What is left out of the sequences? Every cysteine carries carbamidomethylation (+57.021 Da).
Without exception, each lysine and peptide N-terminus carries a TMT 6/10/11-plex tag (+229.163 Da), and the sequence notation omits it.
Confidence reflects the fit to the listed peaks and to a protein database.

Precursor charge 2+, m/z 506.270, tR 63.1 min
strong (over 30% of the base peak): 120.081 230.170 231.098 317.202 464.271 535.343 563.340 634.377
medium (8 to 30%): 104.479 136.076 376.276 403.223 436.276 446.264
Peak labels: 231.098 = y2 +PD; 317.202 = b1 +S; 464.271 = b2 +F; 563.340 = b3 +V; 634.377 = b4 +A; 446.264 = b2-H2O; 436.276 = a2; 535.343 = a3; 120.081 = immonium F; 230.170 = intact tag
Potential peptides:
#1 SFVAFPD (confidence 0.99)
Modified residues: only the fixed ones; Formula: C46[13C]4H71N8[15N]O13; Intensity explained: 93%; Cleavages seen: 5 of 6; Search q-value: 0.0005; From protein: Sucrase-isomaltase, intestinal (si, A0AC58HWA7); Position in protein: 1340-1346; Protein's organism: Danio rerio; Peptide ends: one end was not made by the enzyme

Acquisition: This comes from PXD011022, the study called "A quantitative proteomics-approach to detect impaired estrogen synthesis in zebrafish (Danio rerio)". The sample material stems from Danio rerio. Conditions of this sample: material: liver; time: 21 days exposure. The protease used was trypsin. The mass spectrometer was Q Exactive.